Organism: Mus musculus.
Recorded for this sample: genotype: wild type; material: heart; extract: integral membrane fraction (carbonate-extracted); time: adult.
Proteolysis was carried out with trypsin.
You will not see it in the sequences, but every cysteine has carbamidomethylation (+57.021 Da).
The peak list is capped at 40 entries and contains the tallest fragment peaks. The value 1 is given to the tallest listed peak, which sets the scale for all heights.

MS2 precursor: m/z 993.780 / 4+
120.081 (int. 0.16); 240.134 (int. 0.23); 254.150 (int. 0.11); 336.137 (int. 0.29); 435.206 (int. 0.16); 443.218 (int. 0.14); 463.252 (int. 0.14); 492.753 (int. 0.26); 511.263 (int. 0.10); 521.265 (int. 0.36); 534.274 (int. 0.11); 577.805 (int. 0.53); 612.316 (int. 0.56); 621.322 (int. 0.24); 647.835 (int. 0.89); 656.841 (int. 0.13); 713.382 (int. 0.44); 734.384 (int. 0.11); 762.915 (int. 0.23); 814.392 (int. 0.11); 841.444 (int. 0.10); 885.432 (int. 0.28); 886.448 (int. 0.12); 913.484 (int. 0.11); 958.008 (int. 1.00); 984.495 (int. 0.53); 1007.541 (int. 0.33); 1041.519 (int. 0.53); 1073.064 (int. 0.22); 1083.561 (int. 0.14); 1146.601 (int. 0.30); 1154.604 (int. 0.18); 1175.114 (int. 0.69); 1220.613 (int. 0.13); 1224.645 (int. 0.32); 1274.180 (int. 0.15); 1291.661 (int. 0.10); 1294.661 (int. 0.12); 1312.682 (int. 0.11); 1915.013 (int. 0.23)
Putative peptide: TPTSAVEQAVGISAIVVGFMVPAGWVLAHLESYKKSSAA
Reliability: 0.85
Elemental formula: C181H287N45O53S
Intensity explained: 58%
Cleavages seen: 18 of 38
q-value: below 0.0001
Neutral mass: 3971.091 Da
Fragment ions:
463.252: y5
841.444: y8
1083.561: y10
1220.613: y11
1291.661: y12
1915.013: y18
958.008: y18(2+)
1007.541: y19(2+)
1073.064: y20(2+)
1146.601: y21(2+)
1175.114: y22(2+)
1224.645: y23(2+)
1274.180: y24(2+)
814.392: b8
885.432: b9
984.495: b10
1041.519: b11
1154.604: b12
1312.682: b14
1294.661: b14-18
336.137: internal GFM
435.206: internal VGFM
511.263: internal PAGWV
120.081: F immonium